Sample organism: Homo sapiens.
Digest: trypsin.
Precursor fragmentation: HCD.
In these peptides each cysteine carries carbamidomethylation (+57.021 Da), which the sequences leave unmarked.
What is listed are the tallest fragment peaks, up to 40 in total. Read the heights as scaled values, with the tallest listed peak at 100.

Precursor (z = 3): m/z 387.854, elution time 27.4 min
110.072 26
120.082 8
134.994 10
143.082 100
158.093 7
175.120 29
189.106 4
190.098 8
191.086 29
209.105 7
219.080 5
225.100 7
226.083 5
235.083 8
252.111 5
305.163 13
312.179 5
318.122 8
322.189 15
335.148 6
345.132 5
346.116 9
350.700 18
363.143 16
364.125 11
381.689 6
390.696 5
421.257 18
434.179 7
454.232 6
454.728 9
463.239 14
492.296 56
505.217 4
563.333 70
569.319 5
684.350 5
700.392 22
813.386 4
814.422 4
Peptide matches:
  SMQ[Deamidated]NHAAVFR	50%
  SMQN[Deamidated]HAAVFR	45%
Protein match: Succinate dehydrogenase [ubiquinone] flavoprotein subunit, mitochondrial (SDHA, P31040)
Residues: 518-527
Taxon: Homo sapiens
Neutral mass: 1160.540 Da
Fragment ions under the best match:
110.072 26 Imm-H
120.082 8 Imm-F
134.994 10 none
143.082 100 AA internal
158.093 7 y1-NH3
175.120 29 y1
189.106 4 none
190.098 8 none
191.086 29 a2
209.105 7 HA internal
219.080 5 b2
225.100 7 none
226.083 5 none
235.083 8 none
252.111 5 NH internal
305.163 13 y2-NH3
312.179 5 none
318.122 8 none
322.189 15 y2
335.148 6 none
345.132 5 none
346.116 9 none
350.700 18 y6^2
363.143 16 none
364.125 11 none
381.689 6 none
390.696 5 none
421.257 18 y3
434.179 7 none
454.232 6 none
454.728 9 none
463.239 14 none
492.296 56 y4
505.217 4 none
563.333 70 y5
569.319 5 none
684.350 5 none
700.392 22 y6
813.386 4 none
814.422 4 none